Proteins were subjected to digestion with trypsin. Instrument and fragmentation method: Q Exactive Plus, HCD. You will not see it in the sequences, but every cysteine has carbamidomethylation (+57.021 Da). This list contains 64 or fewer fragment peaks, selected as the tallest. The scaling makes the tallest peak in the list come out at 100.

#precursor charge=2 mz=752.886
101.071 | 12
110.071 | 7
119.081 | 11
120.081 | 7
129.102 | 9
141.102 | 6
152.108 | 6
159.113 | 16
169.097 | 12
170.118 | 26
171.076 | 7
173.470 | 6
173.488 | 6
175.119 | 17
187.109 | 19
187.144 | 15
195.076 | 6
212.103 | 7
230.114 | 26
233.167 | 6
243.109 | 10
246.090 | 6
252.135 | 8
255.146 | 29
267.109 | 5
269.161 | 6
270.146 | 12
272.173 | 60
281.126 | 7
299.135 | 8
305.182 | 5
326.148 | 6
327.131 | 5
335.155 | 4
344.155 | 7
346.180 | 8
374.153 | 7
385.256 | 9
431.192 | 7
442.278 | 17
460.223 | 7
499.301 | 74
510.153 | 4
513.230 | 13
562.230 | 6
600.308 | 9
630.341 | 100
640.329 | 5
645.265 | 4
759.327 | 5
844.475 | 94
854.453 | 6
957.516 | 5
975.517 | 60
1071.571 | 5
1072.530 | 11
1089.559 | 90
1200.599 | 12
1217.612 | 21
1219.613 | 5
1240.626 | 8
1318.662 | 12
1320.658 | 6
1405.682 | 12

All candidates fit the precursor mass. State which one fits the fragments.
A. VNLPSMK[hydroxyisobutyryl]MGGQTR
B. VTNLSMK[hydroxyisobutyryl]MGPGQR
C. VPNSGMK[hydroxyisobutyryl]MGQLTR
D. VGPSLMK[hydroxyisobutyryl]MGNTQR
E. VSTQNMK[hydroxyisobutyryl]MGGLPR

The answer is E, VSTQNMK[hydroxyisobutyryl]MGGLPR. b and y ions with a match: 2 for A, 2 for B, 2 for C, 2 for D and 13 for E.

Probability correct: 90%
Ions assigned: 101.071 = Imm-Q | 159.113 = a_2 | 169.097 = b_2-18 | 175.119 = y_1 | 187.109 = b_2 | 212.103 = int. TQ-18 | 230.114 = int. TQ | 243.109 = int. QN | 246.090 = int. NM | 255.146 = y_2-17 | 270.146 = b_3-18 | 272.173 = y_2 | 326.148 = int. TQN-18 | 344.155 = int. TQN | 346.180 = int. MK[hydroxyisobutyryl] | 374.153 = int. QNM | 385.256 = y_3 | 431.192 = int. STQN | 442.278 = y_4 | 460.223 = int. NMK[hydroxyisobutyryl] | 499.301 = y_5 | 513.230 = b_5-17 | 630.341 = y_6 | 844.475 = y_7 | 975.517 = y_8 | 1072.530 = y_9-17 | 1089.559 = y_9 | 1200.599 = y_10-17 | 1217.612 = y_10 | 1318.662 = y_11 | 1405.682 = y_12